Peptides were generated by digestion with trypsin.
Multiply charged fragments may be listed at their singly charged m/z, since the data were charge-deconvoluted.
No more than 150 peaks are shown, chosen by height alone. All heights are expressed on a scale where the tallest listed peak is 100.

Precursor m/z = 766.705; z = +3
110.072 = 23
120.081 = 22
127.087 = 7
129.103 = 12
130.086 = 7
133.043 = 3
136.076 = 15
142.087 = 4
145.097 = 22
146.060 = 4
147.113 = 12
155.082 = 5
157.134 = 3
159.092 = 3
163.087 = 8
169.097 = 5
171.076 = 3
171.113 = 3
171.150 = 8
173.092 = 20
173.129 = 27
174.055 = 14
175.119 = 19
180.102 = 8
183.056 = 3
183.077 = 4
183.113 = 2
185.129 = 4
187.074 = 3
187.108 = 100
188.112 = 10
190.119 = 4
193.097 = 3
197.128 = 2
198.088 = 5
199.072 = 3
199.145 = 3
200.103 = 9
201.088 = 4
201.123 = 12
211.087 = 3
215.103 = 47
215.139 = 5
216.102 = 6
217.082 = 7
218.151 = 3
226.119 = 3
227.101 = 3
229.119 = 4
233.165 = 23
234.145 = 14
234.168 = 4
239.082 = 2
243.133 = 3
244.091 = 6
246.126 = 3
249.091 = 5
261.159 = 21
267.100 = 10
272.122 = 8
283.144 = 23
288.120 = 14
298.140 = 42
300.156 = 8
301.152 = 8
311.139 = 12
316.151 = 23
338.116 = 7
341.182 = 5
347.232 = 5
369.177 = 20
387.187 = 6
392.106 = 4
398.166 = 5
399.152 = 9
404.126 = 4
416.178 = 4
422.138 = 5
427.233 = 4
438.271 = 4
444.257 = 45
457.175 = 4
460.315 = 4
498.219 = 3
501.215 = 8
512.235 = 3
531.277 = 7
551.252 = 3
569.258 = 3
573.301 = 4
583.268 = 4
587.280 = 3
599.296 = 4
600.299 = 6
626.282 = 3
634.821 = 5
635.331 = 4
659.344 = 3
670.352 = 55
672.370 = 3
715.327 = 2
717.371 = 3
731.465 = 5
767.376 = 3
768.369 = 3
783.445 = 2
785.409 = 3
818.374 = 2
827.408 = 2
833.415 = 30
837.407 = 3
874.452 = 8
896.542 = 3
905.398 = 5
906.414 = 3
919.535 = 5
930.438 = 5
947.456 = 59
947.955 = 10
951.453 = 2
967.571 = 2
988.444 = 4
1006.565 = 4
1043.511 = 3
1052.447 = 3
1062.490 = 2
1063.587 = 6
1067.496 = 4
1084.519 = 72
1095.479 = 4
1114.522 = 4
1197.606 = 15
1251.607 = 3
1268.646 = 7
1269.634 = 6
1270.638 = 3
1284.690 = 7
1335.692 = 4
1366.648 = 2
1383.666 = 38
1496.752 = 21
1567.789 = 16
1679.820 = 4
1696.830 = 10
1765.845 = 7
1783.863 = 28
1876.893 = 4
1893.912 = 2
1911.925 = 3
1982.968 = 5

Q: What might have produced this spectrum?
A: DVTAQSEAIDALHNYPEPATR
Confidence: 99%

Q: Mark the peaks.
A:
- y1 +R, 175.119
- y4 +PAT, 444.257
- y5 +E, 573.301
- y6 +P, 670.352
- y7 +Y, 833.415
- y8 +N, 947.456
- y9 +H, 1084.519
- y10 +L, 1197.606
- y11 +A, 1268.646
- y11^2+, 634.821
- y12 +D, 1383.666
- y13 +I, 1496.752
- y14 +A, 1567.789
- y15 +E, 1696.830
- y16 +S, 1783.863
- y17 +Q, 1911.925
- y18 +A, 1982.968
- b2 +DV, 215.103
- b3 +T, 316.151
- b4 +A, 387.187
- b20^2+, 1062.490
- y4-17, 427.233
- y8-17, 930.438
- y9-17, 1067.496
- y11-17, 1251.607
- y12-17, 1366.648
- y16-18, 1765.845
- y17-18, 1893.912
- b3-18, 298.140
- b4-18, 369.177
- b5-17, 498.219
- a2, 187.108
- TA-28 internal, 145.097
- TA-18 internal, 155.082
- AI-28 internal, 157.134
- PA internal, 169.097
- TA internal, 173.092
- VT-28 internal, 173.129
- EA-18 internal, 183.077
- VT-18 internal, 183.113
- AI internal, 185.129
- SE-18 internal, 199.072
- AQ internal, 200.103
- EA internal, 201.088
- VT internal, 201.123
- SE internal, 217.082
- PE internal, 227.101
- ID internal, 229.119
- SEA internal, 288.120
- AID internal, 300.156
- TAQ internal, 301.152
- AQSE internal, 416.178
- immonium H, 110.072
- immonium Y, 136.076
- a2 13C, 188.112